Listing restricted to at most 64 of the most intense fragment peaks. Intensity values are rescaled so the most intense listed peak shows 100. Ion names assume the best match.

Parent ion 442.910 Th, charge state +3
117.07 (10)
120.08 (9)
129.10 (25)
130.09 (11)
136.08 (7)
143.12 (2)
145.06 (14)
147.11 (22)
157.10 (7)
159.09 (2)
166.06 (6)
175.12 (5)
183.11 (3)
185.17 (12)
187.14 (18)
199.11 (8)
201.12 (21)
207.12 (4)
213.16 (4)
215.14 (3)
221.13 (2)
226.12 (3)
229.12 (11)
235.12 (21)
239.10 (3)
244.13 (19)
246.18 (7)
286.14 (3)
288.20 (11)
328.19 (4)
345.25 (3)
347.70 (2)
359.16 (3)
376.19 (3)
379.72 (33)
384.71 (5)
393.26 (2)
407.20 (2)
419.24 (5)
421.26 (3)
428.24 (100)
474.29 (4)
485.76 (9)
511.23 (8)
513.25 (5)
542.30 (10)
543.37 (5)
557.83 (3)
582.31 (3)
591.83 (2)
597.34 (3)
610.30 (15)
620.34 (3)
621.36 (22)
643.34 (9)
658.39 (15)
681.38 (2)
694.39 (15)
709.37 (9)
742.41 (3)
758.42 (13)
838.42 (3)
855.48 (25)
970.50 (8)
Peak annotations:
| m/z | ion |
|---|---|
| 147.11 | y1 |
| 246.18 | y2 |
| 345.25 | y3 |
| 474.29 | y4 |
| 621.36 | y5 |
| 758.42 | y6 |
| 379.72 | y6++ |
| 855.48 | y7 |
| 428.24 | y7++ |
| 970.50 | y8 |
| 485.76 | y8++ |
| 542.30 | y9++ |
| 591.83 | y10++ |
| 620.34 | y11++ |
| 145.06 | b2 |
| 244.13 | b3 |
| 129.10 | y1-H2O |
| 130.09 | y1-NH3 |
| 419.24 | y7-H2O++ |
| 226.12 | b3-H2O |
| 117.07 | a2 |
| 157.10 | GV internal |
| 185.17 | VI-CO internal |
| 201.12 | ID-CO internal |
| 207.12 | PH-CO internal |
| 213.16 | VI internal |
| 229.12 | ID internal |
| 235.12 | PH internal |
| 328.19 | VID internal |
| 376.19 | FEV internal |
| 511.23 | PHFE internal |
| 513.25 | HFEV internal |
| 610.30 | PHFEV internal |
| 709.37 | PHFEVV internal |
| 120.08 | immonium F |
Sequence: SGVIDPHFEVVK, probability 90%
Calculated mass: 1325.6980 Da
Intensity explained: 76%
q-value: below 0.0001
Neutral mass: 1325.708 Da

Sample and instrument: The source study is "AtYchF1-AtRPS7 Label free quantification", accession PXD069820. The origin of the sample is Arabidopsis thaliana. Total protein from 11-day-old whole seedlings, chloroform-methanol precipitation, urea lysis, DTT/iodoacetamide, overnight tryptic digestion, C18 desalting; label-free LC-MS/MS on an Orbitrap Fusion Lumos. Experimental condition: material: whole seedlings; time: 11 days old. The enzyme used for digestion was trypsin. Instrument: Orbitrap Fusion Lumos, HCD.